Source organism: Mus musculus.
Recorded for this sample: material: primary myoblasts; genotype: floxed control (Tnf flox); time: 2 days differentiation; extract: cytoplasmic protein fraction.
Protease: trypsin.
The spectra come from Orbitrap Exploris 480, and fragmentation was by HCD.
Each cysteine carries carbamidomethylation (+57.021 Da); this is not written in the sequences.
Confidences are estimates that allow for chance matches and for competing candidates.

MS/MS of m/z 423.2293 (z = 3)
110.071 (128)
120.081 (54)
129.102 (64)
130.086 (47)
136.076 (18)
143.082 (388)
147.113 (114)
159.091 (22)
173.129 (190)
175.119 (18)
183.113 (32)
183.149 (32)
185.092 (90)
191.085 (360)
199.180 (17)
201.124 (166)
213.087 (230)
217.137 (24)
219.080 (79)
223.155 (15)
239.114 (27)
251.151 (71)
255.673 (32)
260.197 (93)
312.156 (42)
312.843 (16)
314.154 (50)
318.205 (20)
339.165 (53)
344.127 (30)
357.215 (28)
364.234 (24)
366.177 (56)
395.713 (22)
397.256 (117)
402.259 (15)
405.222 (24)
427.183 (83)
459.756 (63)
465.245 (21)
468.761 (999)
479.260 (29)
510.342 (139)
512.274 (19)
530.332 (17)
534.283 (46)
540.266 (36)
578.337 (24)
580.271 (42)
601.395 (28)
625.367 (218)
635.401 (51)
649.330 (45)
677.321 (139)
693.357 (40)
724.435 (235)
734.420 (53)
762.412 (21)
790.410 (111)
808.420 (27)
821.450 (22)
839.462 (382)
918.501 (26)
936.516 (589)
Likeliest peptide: ISMPDVDLHIK (50%); else ISMPDVDLHLK (50%)
I/L variants: identical fragment masses.
Observed mass: 1266.666 Da
Fragment matches, taking the likeliest candidate: y1+ 147.113, y2+ 260.197, y3+ 397.256, y4+ 510.342, y4++ 255.673, y5+ 625.367, y6+ 724.435, y7+ 839.462, y8+ 936.516, y8++ 468.761, y8+++ 312.843, y9++ 534.283, b2+ 201.124, y1-H2O+ 129.102, y1-NH3+ 130.086, y7-H2O+ 821.450, y8-H2O+ 918.501, y8-H2O++ 459.756, b2-H2O+ 183.113, b3-H2O+ 314.154, a2+ 173.129, internal-PD-CO 185.092, internal-SM-CO 191.085, internal-PD 213.087, internal-SM 219.080, internal-LH-CO 223.155, internal-LH 251.151, internal-PDV 312.156, internal-MPD 344.127, internal-LHI 364.234, internal-DLH 366.177, internal-PDVD 427.183, internal-VDLH 465.245, internal-DLHI 479.260, internal-PDVDL 540.266, internal-PDVDLH 677.321, imm(H) 110.071